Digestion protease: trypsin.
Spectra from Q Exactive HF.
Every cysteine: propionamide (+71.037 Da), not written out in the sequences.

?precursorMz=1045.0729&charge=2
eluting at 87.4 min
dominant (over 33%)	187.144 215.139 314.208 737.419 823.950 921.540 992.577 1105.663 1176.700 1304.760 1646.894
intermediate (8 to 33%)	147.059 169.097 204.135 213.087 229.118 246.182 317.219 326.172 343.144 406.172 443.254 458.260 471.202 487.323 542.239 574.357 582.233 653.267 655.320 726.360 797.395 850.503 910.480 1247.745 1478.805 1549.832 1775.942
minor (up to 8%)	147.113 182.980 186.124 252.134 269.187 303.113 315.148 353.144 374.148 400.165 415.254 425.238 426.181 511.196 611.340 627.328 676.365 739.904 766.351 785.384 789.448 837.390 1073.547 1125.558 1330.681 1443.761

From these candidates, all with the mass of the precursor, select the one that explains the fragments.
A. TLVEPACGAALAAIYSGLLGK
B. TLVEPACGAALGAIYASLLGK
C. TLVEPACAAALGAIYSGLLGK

Answer: A (TLVEPACGAALAAIYSGLLGK).

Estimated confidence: very high, 99%
Peak labels: 147.113 -> y1 | 204.135 -> y2 | 317.219 -> y3 | 487.323 -> y5 | 574.357 -> y6 | 737.419 -> y7 | 850.503 -> y8 | 921.540 -> y9 | 992.577 -> y10 | 1105.663 -> y11 | 1176.700 -> y12 | 1247.745 -> y13 | 1304.760 -> y14 | 1478.805 -> y15 | 739.904 -> y15 2+ | 1549.832 -> y16 | 1646.894 -> y17 | 823.950 -> y17 2+ | 1775.942 -> y18 | 215.139 -> b2 | 314.208 -> b3 | 443.254 -> b4 | 611.340 -> b6 | 785.384 -> b7 | 186.124 -> y2-H2O | 425.238 -> b4-H2O | 187.144 -> a2 | 415.254 -> a4 | 169.097 -> int. PA | 229.118 -> int. VE | 303.113 -> int. ACG | 326.172 -> int. VEP | 343.144 -> int. PAC | 374.148 -> int. ACGA | 400.165 -> int. PACG | 471.202 -> int. PACGA | 542.239 -> int. PACGAA